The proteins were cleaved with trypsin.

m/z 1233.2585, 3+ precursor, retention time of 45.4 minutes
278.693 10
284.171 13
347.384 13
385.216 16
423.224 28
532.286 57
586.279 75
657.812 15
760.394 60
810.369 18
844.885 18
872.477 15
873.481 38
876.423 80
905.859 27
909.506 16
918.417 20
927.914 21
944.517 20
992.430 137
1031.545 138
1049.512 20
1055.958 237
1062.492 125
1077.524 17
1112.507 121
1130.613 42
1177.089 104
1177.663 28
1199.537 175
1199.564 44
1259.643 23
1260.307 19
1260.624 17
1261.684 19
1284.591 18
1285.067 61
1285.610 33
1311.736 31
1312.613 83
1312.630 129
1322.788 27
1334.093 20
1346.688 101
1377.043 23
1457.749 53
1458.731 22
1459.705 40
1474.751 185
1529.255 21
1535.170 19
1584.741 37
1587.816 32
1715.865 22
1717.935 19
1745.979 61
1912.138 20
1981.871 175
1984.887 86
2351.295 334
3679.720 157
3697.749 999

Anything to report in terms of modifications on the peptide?
Yes, it is modified: carbamidomethylation on C13.

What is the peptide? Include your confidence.
VREFTQDDAHIFC[Carbamidomethyl]SFEQIQSEVSAILDFTHK (almost certain)

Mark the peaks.
284.171 (y2) | 760.394 (y6) | 873.481 (y7) | 944.517 (y8) | 1031.545 (y9) | 1130.613 (y10) | 1259.643 (y11) | 1346.688 (y12) | 1474.751 (y13) | 1587.816 (y14) | 1715.865 (y15) | 385.216 (b3) | 532.286 (b4) | 876.423 (b7) | 1062.492 (b9) | 1199.537 (b10) | 1312.630 (b11) | 1459.705 (b12) | 810.369 (b13^2) | 1055.958 (b17^2) | 1112.507 (b18^2) | 1284.591 (b21^2) | 1334.093 (b22^2) | 1457.749 (y13-NH3) | 844.885 (b14-H2O^2) | 918.417 (b15-H2O^2) | 3697.749 (parent)

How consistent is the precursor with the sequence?
Error +0.5 ppm vs. calculated m/z 1233.2579.